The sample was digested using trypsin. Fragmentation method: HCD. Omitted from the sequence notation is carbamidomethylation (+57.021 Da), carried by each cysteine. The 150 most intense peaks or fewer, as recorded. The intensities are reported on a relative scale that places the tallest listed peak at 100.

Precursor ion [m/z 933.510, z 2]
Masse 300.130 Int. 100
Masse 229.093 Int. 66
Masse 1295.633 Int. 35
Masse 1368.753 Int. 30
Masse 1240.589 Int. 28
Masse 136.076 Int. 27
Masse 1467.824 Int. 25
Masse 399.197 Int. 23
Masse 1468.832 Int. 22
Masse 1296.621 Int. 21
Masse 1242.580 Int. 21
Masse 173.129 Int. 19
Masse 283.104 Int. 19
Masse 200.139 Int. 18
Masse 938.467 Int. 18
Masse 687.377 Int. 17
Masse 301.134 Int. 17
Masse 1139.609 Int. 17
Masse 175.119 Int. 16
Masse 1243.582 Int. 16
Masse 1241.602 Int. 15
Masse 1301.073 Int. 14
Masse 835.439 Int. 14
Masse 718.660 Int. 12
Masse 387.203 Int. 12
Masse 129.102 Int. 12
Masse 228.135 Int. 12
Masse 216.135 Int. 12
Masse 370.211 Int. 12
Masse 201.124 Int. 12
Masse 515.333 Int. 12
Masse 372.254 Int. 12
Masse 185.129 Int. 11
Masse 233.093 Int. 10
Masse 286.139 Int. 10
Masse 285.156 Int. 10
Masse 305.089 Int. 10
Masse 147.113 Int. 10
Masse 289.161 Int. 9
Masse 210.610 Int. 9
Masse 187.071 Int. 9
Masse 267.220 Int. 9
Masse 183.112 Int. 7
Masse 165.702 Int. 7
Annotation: 147.113 [y1 +K]; 1368.753 [y12]; 1467.824 [y13 +V]; 229.093 [b2 +NN]; 300.130 [b3 +A]; 399.197 [b4 +V]; 129.102 [y1-H2O]; 283.104 [b3-NH3]; 173.129 [internal TV-CO]; 183.112 [internal TV-H2O]; 201.124 [internal TV]; 285.156 [internal NAV]; 136.076 [immonium Y]; 301.134 [b3 iso1]; 1468.832 [y13 iso1]
ID: NNAVVMYTLTVLETAVK 0.90
PTMs: none; Formula: C83H140N20O26S; Observed mass: 1865.005 Da; Order not shown by the fragments: M6-V16